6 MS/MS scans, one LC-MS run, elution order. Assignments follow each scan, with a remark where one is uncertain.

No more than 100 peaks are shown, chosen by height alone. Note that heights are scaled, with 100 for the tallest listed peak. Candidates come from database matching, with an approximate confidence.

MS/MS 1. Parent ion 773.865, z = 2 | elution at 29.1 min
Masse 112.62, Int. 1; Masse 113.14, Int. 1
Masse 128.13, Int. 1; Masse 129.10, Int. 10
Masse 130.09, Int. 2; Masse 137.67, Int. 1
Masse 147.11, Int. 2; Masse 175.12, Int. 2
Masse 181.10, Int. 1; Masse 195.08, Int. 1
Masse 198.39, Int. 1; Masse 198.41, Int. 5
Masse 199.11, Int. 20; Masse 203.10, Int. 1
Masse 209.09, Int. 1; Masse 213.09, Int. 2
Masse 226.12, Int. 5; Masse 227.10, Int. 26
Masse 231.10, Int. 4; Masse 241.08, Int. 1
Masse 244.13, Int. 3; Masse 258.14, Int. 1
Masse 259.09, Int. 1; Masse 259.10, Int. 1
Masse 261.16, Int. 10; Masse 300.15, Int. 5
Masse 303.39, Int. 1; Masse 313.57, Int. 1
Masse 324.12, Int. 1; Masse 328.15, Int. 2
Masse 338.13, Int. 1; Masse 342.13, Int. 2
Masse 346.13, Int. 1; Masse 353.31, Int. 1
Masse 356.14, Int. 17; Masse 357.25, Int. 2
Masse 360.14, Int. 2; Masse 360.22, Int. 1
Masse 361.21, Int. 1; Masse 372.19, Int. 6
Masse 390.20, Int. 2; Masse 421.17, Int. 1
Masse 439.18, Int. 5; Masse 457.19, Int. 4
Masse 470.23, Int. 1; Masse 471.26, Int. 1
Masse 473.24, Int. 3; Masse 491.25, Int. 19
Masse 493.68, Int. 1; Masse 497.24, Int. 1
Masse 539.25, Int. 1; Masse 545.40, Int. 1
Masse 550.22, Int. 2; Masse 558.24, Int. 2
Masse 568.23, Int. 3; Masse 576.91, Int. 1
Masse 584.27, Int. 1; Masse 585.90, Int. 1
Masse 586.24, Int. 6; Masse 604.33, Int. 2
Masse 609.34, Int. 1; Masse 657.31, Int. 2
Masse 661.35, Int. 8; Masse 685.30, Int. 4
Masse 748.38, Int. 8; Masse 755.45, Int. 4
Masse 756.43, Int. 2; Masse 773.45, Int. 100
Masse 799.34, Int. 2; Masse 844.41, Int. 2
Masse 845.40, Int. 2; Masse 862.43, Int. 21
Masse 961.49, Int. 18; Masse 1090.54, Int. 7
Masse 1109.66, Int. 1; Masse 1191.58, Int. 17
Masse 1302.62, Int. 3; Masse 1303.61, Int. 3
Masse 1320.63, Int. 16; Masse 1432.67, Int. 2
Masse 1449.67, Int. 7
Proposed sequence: PEETEVNSGITENK 99%
Elemental formula: C63H103N17O28; Observed mass: 1545.715 Da
Assigned peaks:
129.10,y1-H2O
130.09,y1-NH3
147.11,y1
199.11,a2
203.10,internal ET-CO
209.09,b2-H2O
213.09,internal ET-H2O
227.10,b2
231.10,internal ET
241.08,internal EE-H2O
244.13,y2-NH3
258.14,internal SGI
259.09,internal EE
259.10,internal NSG
261.16,y2
328.15,a3
338.13,b3-H2O
342.13,internal EET-H2O
356.14,b3
360.14,internal EET
372.19,y3-H2O
390.20,y3
439.18,b4-H2O
457.19,b4
473.24,y4-H2O
491.25,y4
558.24,a5
568.23,b5-H2O
586.24,b5
604.33,y5
657.31,a6
661.35,y6
685.30,b6
748.38,y7
799.34,b7
844.41,y8-H2O
845.40,y8-NH3
862.43,y8
961.49,y9
1090.54,y10
1191.58,y11
1302.62,y12-H2O
1303.61,y12-NH3
1320.63,y12
1449.67,y13

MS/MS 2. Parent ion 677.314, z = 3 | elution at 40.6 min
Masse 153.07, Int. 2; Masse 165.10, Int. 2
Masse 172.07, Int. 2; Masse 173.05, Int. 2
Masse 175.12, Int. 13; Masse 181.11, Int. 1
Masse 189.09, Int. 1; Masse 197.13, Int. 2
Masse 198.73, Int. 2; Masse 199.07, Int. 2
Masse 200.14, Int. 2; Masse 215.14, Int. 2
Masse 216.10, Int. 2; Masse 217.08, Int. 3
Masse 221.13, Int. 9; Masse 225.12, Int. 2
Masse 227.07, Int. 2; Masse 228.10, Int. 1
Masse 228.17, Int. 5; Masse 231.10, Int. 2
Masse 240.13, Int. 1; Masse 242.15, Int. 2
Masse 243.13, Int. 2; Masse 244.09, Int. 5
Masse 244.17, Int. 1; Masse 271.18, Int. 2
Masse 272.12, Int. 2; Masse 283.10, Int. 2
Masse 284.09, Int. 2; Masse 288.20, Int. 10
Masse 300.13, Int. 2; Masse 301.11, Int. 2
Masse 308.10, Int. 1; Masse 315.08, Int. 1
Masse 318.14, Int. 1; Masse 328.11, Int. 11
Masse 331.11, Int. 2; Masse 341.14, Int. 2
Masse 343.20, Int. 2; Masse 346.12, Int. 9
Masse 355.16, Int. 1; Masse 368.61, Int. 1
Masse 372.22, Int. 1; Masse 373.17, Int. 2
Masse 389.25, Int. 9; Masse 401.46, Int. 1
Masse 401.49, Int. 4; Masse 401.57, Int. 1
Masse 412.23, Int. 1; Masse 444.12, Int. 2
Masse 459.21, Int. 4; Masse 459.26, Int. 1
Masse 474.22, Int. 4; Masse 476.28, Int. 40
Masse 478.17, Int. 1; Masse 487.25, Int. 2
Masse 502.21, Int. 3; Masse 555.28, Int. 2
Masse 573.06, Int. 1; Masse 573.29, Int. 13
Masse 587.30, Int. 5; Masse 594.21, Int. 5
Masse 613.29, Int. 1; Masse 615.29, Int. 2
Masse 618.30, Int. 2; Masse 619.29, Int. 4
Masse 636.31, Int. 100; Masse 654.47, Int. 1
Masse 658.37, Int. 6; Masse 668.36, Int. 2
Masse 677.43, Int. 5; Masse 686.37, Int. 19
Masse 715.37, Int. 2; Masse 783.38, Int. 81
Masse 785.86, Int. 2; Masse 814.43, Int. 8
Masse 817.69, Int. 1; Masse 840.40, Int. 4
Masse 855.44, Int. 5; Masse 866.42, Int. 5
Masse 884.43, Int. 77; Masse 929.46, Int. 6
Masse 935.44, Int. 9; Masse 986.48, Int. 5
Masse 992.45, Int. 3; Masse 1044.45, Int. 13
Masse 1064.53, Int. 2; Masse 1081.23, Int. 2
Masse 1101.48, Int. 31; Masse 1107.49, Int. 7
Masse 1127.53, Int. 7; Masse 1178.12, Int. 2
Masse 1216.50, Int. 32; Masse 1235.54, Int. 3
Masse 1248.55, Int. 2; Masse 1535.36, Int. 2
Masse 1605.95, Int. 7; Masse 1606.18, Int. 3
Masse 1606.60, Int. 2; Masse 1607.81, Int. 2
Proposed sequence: VKDTEIQN(+0.98)GC(+57.02)TFC(+57.02)STIR 99%
Elemental formula: C83H136N24O31S2; Observed mass: 2028.920 Da
Assigned peaks:
173.05,internal N(+0.98)G
175.12,y1
189.09,internal ST
197.13,internal TI-H2O
199.07,internal DT-H2O
215.14,internal TI
216.10,internal QN(+0.98)-CO
217.08,internal DT
225.12,internal EI-H2O
228.17,b2
231.10,internal TE
242.15,internal IQ
243.13,internal EI
244.09,internal QN(+0.98)
271.18,y2-NH3
288.20,y2
301.11,internal QN(+0.98)G
308.10,internal FC(+57.02)
328.11,internal DTE-H2O
343.20,b3
346.12,internal DTE
372.22,y3-NH3
389.25,y3
459.21,internal DTEI
459.26,y4-NH3
474.22,internal KDTE
476.28,y4
555.28,b5-H2O
573.29,b5
618.30,y5-H2O
619.29,y5-NH3
636.31,y5
658.37,a6
668.36,b6-H2O
686.37,b6
783.38,y6
814.43,b7
866.42,y7-H2O
884.43,y7
929.46,b8
986.48,b9
1044.45,y8
1101.48,y9
1216.50,y10

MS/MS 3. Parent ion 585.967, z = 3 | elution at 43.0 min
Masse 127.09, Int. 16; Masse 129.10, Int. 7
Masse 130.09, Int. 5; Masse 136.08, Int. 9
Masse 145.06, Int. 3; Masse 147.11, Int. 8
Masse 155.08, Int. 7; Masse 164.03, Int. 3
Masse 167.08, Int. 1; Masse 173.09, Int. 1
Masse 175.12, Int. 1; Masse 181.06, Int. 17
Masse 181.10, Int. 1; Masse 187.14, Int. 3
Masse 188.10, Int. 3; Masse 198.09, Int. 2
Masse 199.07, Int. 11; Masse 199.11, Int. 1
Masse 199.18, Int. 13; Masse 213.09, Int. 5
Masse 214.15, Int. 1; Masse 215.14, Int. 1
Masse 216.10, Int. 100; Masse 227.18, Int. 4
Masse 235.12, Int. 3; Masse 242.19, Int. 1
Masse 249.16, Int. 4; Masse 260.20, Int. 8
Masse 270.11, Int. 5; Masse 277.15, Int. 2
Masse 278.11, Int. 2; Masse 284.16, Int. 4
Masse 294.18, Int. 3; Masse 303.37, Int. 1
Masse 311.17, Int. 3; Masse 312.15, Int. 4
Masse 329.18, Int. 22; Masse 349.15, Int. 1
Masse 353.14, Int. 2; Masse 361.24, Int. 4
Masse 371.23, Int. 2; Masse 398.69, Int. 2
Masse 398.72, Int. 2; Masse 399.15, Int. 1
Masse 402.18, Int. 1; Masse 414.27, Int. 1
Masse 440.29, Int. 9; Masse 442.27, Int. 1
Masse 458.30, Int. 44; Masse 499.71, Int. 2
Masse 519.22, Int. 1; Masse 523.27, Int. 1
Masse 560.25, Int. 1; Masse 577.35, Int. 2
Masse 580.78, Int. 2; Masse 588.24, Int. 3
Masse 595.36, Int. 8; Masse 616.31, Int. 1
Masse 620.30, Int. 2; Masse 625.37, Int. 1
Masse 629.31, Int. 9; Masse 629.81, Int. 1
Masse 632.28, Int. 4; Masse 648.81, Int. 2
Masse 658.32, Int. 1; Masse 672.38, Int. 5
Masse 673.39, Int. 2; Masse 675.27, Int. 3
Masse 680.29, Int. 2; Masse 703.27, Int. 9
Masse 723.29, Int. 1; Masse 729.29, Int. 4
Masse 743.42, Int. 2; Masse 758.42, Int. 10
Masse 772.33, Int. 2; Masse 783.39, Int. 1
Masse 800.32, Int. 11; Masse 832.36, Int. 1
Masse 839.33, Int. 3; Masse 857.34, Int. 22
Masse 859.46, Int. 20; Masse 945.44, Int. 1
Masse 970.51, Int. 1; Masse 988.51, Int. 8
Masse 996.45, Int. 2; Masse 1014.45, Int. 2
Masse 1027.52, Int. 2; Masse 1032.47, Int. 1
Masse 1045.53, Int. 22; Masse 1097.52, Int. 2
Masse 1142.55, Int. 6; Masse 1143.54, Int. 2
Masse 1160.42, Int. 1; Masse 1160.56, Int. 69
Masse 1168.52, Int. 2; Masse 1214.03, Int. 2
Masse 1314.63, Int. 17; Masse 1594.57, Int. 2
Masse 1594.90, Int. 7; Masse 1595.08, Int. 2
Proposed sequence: SQIIGPN(+0.98)GETYHPTLK 99%
Elemental formula: C78H122N20O26; Observed mass: 1754.879 Da
Assigned peaks:
127.09,internal GP-CO
129.10,y1-H2O
130.09,y1-NH3
136.08,immonium Y
147.11,y1
155.08,internal GP
181.10,internal PT-H2O
187.14,internal TL-CO
188.10,a2
198.09,b2-H2O
199.07,b2-NH3
199.11,internal PT
199.18,internal II-CO
213.09,internal PN(+0.98)
215.14,internal TL
216.10,b2
227.18,internal II
235.12,internal HP
242.19,y2-H2O
260.20,y2
270.11,internal GPN(+0.98)
311.17,b3-H2O
312.15,b3-NH3
329.18,b3
361.24,y3
399.15,internal PN(+0.98)GE
402.18,internal TYH
414.27,a4
440.29,y4-H2O
442.27,b4
458.30,y4
523.27,y9^2
577.35,y5-H2O
580.78,y10^2
595.36,y5
620.30,y11-H2O^2
629.31,y11^2
629.81,y11^2 13C
648.81,y12-H2O^2
758.42,y6
859.46,y7
988.51,y8
1027.52,y9-H2O
1045.53,y9
1142.55,y10-H2O
1160.56,y10
1314.63,y12

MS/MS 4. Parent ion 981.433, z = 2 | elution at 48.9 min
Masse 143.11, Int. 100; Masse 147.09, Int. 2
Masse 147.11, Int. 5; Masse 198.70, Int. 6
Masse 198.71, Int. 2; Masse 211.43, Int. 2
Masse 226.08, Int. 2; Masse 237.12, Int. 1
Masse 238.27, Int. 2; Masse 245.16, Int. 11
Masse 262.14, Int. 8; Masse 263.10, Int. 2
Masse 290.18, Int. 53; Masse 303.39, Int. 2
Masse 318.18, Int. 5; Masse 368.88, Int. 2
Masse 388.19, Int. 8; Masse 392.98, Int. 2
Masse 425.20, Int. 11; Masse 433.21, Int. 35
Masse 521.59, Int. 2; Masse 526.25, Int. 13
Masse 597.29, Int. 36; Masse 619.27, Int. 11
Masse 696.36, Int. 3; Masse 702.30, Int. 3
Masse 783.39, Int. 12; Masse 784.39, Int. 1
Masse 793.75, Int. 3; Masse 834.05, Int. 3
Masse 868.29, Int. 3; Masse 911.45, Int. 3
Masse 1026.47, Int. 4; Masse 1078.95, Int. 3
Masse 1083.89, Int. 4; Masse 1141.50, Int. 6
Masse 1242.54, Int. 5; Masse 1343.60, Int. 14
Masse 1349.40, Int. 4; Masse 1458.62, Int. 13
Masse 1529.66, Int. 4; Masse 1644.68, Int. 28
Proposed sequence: (+57.02)-IFDADTTDDQSVATYDK 65%; anything else 35%
Observed mass: 1960.851 Da
Assigned peaks:
147.11,y1
262.14,y2
263.10,internal FD
290.18,a2
318.18,b2
425.20,y3
433.21,b3
526.25,y4
597.29,y5
619.27,b5
696.36,y6
702.30,b6-H2O
783.39,y7
784.39,y7 13C
911.45,y8
1026.47,y9
1141.50,y10
1242.54,y11
1343.60,y12
1458.62,y13
1529.66,y14
1644.68,y15

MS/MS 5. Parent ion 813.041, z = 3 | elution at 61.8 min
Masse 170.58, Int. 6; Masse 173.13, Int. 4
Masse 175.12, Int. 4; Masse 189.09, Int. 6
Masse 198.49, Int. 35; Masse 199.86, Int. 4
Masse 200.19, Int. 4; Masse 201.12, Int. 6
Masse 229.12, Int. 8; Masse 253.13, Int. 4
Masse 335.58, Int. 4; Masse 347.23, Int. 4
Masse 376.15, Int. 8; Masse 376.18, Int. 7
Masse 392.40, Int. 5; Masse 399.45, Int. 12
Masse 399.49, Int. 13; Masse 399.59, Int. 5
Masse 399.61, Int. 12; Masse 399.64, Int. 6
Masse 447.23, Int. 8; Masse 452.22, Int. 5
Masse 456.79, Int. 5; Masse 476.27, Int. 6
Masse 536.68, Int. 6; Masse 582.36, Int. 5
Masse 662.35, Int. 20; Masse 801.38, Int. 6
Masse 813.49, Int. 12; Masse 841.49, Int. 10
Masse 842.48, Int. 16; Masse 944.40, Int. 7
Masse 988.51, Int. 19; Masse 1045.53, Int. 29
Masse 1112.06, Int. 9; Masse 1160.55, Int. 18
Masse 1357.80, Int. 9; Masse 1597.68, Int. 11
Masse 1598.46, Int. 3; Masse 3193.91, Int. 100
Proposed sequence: IDFASTDQPSTNN(+0.98)GPTQWESLK 90%
Elemental formula: C105H157N27O40; Observed mass: 2436.101 Da
Assigned peaks:
201.12,a2
229.12,b2
347.23,y3
376.18,b3
447.23,b4
476.27,y4
662.35,y5
988.51,y8
1045.53,y9
1160.55,y10

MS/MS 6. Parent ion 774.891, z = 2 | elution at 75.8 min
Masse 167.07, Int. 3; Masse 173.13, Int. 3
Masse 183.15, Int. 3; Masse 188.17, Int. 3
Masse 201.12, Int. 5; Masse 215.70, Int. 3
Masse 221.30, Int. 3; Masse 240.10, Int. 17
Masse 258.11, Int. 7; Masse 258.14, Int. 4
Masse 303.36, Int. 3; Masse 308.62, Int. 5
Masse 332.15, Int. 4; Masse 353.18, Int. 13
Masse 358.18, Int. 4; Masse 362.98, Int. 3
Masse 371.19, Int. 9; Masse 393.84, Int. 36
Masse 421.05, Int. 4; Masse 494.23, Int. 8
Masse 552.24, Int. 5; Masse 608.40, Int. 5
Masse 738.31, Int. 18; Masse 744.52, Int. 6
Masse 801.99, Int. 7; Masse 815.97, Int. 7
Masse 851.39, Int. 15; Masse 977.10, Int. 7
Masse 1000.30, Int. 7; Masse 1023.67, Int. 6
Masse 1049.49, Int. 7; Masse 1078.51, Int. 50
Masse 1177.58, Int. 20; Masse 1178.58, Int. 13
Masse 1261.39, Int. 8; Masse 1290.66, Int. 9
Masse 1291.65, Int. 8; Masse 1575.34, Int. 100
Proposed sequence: EQLVNLIEDFGDR at M+1 99%
Elemental formula: C67H106N18O24; Observed mass: 1547.767 Da (M+1 peak)
Assigned peaks:
240.10,b2-H2O
258.11,b2
353.18,b3-H2O
371.19,b3
494.23,y4
738.31,y6
851.39,y7
1078.51,y9
1177.58,y10
1178.58,y10 13C
1290.66,y11

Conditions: organism=Schistosoma mansoni. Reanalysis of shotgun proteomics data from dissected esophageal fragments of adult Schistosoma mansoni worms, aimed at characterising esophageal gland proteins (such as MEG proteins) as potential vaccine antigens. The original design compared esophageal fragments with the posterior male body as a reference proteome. Recorded for this sample: material: esophageal fragment of adult worm; time: adult, 45 days after mouse infection. Digestion enzyme: trypsin. Acquisition instrument: Q Exactive HF.